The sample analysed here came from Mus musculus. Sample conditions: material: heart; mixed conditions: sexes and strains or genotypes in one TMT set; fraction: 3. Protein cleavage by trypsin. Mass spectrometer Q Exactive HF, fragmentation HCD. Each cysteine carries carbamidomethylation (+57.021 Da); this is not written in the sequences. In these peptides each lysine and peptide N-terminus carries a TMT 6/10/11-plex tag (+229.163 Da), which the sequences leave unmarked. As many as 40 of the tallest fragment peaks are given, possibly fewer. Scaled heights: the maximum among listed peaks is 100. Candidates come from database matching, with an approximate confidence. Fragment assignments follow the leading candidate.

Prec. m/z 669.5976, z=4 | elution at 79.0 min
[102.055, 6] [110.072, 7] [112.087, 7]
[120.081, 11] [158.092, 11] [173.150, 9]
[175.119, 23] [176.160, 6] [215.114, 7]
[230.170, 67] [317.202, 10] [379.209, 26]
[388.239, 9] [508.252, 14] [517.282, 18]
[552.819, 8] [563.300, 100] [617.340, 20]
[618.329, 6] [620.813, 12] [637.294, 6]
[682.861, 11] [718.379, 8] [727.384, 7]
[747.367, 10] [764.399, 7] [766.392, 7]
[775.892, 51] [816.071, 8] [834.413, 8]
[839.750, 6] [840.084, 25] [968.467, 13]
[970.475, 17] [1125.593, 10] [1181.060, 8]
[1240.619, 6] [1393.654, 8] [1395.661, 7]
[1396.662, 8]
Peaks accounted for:
175.119  y1 +R
379.209  y3 +FG
508.252  y4 +E
637.294  y5 +E
1125.593  y7 +MK
563.300  y7 2+
1240.619  y8 +N(deam)
620.813  y8 2+
317.202  b1 +S
388.239  b2 +A
517.282  b3 +E
618.329  b4 +T
747.367  b5 +E
552.819  b6 2+ +K
617.340  b7 2+ +E
682.861  b8 2+ +M
718.379  b9 2+ +A
775.892  b10 2+ +N(deam)
766.392  b14 3+
158.092  y1-NH3
215.114  y2-NH3
102.055  immonium E
112.087  immonium R-NH3
120.081  immonium F
230.170  cleaved tag
Likeliest peptide: SAETEKEMAN(deam)MKEEFGR
Certainty: 99%
Other candidates: nothing close
Formula: C105[13C]12H190N25[15N]3O38S2
Calculated monoisotopic mass: 2674.3551 Da
Error: +2.3 ppm
Intensity explained: 76%
Cleavages seen: 14 of 16
Organism: Mus musculus
Residues the ladder does not order: M11-K12, F15-G16